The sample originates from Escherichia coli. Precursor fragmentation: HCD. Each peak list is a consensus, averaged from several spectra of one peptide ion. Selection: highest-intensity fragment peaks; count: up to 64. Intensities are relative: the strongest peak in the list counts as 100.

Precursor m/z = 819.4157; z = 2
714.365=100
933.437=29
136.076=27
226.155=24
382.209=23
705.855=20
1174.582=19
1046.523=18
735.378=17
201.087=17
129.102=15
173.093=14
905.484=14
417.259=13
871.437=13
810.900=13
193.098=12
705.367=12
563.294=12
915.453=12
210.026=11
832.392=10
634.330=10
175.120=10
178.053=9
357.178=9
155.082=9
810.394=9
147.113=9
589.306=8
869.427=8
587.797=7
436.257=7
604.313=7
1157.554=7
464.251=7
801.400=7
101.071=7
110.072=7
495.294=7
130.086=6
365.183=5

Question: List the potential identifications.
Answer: E[Glu->pyro-Glu]VPGVQLTNEGDNRK [0.99]

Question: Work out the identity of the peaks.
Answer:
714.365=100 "y13(2+)"
933.437=29 "y8"
136.076=27 "unknown"
226.155=24 "unknown"
382.209=23 "int PGVQ"
705.855=20 "y13-17(2+)"
1174.582=19 "y10"
1046.523=18 "y9"
735.378=17 "unknown"
201.087=17 "unknown"
129.102=15 "y1-18"
173.093=14 "unknown"
905.484=14 "unknown"
417.259=13 "y3"
871.437=13 "unknown"
810.900=13 "precursor-17(2+)"
193.098=12 "b2-18"
705.367=12 "unknown"
563.294=12 "unknown"
915.453=12 "unknown"
210.026=11 "unknown"
832.392=10 "y7"
634.330=10 "unknown"
175.120=10 "unknown"
178.053=9 "unknown"
357.178=9 "unknown"
155.082=9 "int PG"
810.394=9 "unknown"
147.113=9 "y1"
589.306=8 "y5"
869.427=8 "unknown"
587.797=7 "y10(2+)"
436.257=7 "a5"
604.313=7 "unknown"
1157.554=7 "y10-17"
464.251=7 "b5"
801.400=7 "unknown"
101.071=7 "Imm-Q"
110.072=7 "unknown"
495.294=7 "int PGVQL"
130.086=6 "y1-17"
365.183=5 "b4"